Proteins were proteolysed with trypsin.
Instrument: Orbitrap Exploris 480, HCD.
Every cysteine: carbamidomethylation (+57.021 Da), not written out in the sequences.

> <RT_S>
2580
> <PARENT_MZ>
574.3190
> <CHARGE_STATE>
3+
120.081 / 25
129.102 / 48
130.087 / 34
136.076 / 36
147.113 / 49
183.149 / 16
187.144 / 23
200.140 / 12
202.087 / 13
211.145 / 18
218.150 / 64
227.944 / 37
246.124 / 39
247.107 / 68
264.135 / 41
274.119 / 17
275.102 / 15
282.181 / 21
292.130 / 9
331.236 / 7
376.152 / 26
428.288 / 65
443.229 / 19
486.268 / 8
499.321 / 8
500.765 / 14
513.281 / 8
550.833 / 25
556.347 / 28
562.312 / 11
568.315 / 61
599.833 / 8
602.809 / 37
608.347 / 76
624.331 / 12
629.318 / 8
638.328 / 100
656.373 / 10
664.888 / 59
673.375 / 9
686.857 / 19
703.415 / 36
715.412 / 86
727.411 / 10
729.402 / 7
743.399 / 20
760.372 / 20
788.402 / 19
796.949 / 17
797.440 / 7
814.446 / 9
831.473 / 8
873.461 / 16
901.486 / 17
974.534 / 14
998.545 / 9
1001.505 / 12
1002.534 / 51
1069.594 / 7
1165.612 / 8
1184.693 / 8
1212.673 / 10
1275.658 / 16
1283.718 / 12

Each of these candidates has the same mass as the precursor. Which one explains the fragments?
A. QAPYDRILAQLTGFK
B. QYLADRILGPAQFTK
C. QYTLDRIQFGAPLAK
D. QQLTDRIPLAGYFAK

Candidate C: QYTLDRIQFGAPLAK. Ion types: b and y; matched: 2 for A, 5 for B, 15 for C and 3 for D.

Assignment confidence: confident
Fragment annotation:
120.081: immonium F
129.102: y1-H2O
130.087: y1-NH3
136.076: immonium Y
147.113: y1
183.149: internal PL-CO
200.140: y2-H2O
211.145: internal PL
218.150: y2
264.135: a2
274.119: b2-H2O
275.102: b2-NH3
282.181: internal APL
292.130: b2
331.236: y3
376.152: b3-NH3
428.288: y4
486.268: internal TLDR
499.321: y5
500.765: b8-H2O²⁺
513.281: internal DRIQ
550.833: y10²⁺
556.347: y6
568.315: prec-H2O³⁺
599.833: y11-NH3²⁺
602.809: b10-H2O²⁺
608.347: y11²⁺
638.328: b11-H2O²⁺
656.373: y12-NH3²⁺
664.888: y12²⁺
686.857: b12-H2O²⁺
703.415: y7
715.412: y13²⁺
743.399: b13-H2O²⁺
796.949: y14²⁺
814.446: y8-NH3
831.473: y8
1001.505: b8-NH3
1165.612: b9
1275.658: b11-H2O